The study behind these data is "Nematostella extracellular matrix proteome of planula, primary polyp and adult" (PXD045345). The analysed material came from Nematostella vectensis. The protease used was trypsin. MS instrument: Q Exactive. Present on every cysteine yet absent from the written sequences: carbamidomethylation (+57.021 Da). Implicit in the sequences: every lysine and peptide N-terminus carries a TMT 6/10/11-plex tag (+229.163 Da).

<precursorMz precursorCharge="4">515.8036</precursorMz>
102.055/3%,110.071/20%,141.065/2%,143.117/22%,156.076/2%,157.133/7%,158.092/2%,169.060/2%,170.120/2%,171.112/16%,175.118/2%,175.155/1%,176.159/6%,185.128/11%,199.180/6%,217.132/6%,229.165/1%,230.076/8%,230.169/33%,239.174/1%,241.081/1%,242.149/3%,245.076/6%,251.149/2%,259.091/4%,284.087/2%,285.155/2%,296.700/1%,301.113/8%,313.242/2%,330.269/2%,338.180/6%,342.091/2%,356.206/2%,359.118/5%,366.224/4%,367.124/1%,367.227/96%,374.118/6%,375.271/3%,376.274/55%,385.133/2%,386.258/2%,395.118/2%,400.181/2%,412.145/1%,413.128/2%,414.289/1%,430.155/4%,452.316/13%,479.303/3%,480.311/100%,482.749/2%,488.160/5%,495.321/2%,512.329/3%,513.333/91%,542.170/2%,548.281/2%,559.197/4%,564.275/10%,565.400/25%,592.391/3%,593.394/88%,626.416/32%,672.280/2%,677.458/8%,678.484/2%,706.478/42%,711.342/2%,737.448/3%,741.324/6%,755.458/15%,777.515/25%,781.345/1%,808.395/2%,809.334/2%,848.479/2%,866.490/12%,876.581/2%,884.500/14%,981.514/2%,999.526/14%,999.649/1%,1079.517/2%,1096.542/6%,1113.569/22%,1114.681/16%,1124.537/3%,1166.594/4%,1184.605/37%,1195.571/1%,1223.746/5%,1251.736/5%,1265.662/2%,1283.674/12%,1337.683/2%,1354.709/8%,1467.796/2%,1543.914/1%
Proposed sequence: HILLAVANDEELHK (confidence 99%)
Precursor error: +1.0 ppm; Explained intensity: 85%; Bonds covered: 13 of 13; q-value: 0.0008; Organism: Nematostella vectensis; Neutral mass: 2059.185 Da; Stretches of unproven order: none
Annotation: b2 480.31 | b1 367.23 | y2 513.33 | b3 593.39 | y1 376.27 | b4 706.48 | y8 1184.61 | intact tag 230.17 | y3 626.42 | a3 565.40 | b5 777.52 | AV-28 internal 143.12 | y7 1113.57 | H immonium 110.07 | AV internal 171.11 | y4 755.46 | y5 884.50 | y6 999.53 | a2 452.32 | y9 1283.67 | y5-18 866.49 | LA internal 185.13 | y10 1354.71 | AND internal 301.11 | ND internal 230.08 | LA-28 internal 157.13 | DEE internal 374.12 | DE internal 245.08 | y7-17 1096.54 | NDE internal 359.12 | NDEE internal 488.16 | y8-18 1166.59 | ANDE internal 430.16 | EE internal 259.09 | E immonium 102.06 | y4-18 737.45 | AVA internal 242.15 | y11 1467.80 | y10-17 1337.68 | y6-18 981.51 | y2-18 495.32 | VAND internal 400.18 | a4 678.48 | y7-18^2 548.28 | b6 876.58 | LH internal 251.15 | y9-18 1265.66 | VAN internal 285.16 | EE-18 internal 241.08